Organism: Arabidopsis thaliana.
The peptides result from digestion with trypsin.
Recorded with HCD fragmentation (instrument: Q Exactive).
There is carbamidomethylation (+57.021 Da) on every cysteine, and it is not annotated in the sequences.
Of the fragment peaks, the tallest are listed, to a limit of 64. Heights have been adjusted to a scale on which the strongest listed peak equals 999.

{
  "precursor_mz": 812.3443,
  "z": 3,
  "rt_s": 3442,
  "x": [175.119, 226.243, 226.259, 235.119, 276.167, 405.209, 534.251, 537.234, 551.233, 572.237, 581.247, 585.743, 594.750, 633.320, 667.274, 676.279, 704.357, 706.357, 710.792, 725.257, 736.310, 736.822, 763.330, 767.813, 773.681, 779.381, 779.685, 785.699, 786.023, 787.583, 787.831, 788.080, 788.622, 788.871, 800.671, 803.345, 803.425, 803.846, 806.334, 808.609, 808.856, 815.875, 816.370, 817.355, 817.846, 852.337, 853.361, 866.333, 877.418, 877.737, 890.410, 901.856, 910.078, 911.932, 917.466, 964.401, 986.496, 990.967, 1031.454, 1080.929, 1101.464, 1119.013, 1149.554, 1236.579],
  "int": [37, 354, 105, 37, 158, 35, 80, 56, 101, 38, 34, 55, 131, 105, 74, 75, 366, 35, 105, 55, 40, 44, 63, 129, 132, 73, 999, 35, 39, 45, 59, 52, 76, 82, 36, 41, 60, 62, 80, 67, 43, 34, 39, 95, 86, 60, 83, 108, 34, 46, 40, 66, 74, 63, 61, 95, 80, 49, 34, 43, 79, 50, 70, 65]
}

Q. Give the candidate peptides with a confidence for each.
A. GSEEERFEHSYS[+79.9663]NVAVEETR
Reliability: strong, 95%

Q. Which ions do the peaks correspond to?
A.
- y1, 175.119
- y2, 276.167
- y3, 405.209
- y4, 534.251
- b9^2, 551.233
- b10-H2O^2, 585.743
- b10^2, 594.750
- y5, 633.320
- b11-H2O^2, 667.274
- b11^2, 676.279
- y6, 704.357
- b12-H3PO4^2, 710.792
- y12^2, 736.310
- b13-H3PO4^2, 767.813
- prec-H3PO4^3, 779.685
- y7, 803.425
- prec-H2O^3, 806.334
- b7-H2O, 817.355
- b14^2, 866.333
- b15^2, 901.856
- y8, 917.466
- b8, 964.401
- y9-H3PO4, 986.496
- b9, 1101.464
- y10-H3PO4, 1149.554
- y11-H3PO4, 1236.579

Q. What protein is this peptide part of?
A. (thale cress) hypothetical protein (AT9943_LOCUS5203, A0A7G2E210), residues 436 to 455; the same sequence is also encoded elsewhere (other genes: 1).

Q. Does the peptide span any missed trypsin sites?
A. 1 missed, following R6.

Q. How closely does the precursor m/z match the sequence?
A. The calculated m/z comes out at 812.3431, for an error of +1.5 ppm.